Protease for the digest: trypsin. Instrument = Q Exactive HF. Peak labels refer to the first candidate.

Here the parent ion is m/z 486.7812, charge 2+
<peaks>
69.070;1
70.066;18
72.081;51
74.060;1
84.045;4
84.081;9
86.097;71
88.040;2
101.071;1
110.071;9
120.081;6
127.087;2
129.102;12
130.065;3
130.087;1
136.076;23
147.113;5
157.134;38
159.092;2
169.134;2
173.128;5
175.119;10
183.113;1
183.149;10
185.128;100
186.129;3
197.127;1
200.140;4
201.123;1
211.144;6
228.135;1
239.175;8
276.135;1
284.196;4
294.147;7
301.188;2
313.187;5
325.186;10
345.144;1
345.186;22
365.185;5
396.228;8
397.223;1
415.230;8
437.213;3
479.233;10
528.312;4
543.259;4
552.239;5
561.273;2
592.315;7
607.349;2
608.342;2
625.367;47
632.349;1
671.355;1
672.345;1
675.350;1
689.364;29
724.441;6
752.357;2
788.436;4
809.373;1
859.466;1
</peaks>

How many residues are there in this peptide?
Residue count: 9.

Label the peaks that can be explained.
147.11 y1 +K; 294.15 y2 +M[Oxidation]; 365.19 y3 +A; 479.23 y4 +N; 592.32 y5 +L; 689.36 y6 +P; 345.19 y6++; 788.44 y7 +V; 859.47 y8 +A; 185.13 b2 +IA; 284.20 b3 +V; 129.10 y1-H2O; 130.09 y1-NH3; 276.14 y2-H2O; 301.19 y3-CH4SO; 415.23 y4-CH4SO; 528.31 y5-CH4SO; 625.37 y6-CH4SO; 672.35 y6-NH3; 313.19 y6-CH4SO++; 157.13 a2; 169.13 int. VP-CO; 183.15 int. PL-CO; 197.13 int. VP; 200.14 int. LN-CO; 211.14 int. PL; 228.14 int. LN; 325.19 int. PLN; 543.26 int. PLNAM[Oxidation]; 70.07 imm. P; 72.08 imm. V; 84.08 imm. K-NH3; 86.10 imm. L/I

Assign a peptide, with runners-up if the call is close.
IAVPLNAM[Oxidation]K 99%

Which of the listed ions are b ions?
b2 and b3.